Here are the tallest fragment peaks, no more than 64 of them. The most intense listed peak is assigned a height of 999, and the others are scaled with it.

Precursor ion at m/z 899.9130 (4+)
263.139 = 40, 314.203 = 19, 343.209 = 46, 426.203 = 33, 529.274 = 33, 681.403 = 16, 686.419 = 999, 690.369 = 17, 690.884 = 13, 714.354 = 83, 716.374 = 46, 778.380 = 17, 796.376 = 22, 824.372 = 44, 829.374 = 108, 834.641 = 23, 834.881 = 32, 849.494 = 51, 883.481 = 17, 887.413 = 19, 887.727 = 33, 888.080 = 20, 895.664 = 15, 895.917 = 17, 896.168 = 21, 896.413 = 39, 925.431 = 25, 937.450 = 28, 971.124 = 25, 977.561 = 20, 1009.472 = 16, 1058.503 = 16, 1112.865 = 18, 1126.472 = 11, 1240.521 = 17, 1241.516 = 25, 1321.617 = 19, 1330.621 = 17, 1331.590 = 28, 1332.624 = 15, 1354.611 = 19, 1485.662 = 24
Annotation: y3 +PAR at 343.209 | y5 +GE at 529.274 | y7 +GQ at 714.354 | y8 +N(+0.98) at 829.374 | y14 at 1332.624 | y26++ at 1330.621 | y26+++ at 887.413 | b2 +VY at 263.139 | b3 +Y at 426.203 | b6 +FNH at 824.372 | b7 +I at 937.450 | y16-H2O at 1485.662 | y26-H2O++ at 1321.617 | a6 at 796.376 | p-NH3++++ at 895.664 | p-NH3++++ iso1 at 895.917 | p-NH3++++ iso2 at 896.168 | p-NH3++++ iso3 at 896.413
Potential peptides:
* VYYFNHITNASQWERPSGNSSSGGKN(+0.98)GQGEPAR - 0.90
Modified residues: deamidation on N26
Formula: C154H226N48O53
Precursor error: -6.6 ppm
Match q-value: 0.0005
Stretches of unproven order: V1-Y2, F4-H6, T8-N19, S20-K25, G27-Q28, G29-E30, P31-R33

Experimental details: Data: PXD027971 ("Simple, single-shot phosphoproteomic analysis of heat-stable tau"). Species in the dataset: Macaca mulatta and Rattus norvegicus. The proteins had been digested by trypsin. The mass spectrometer was Q Exactive.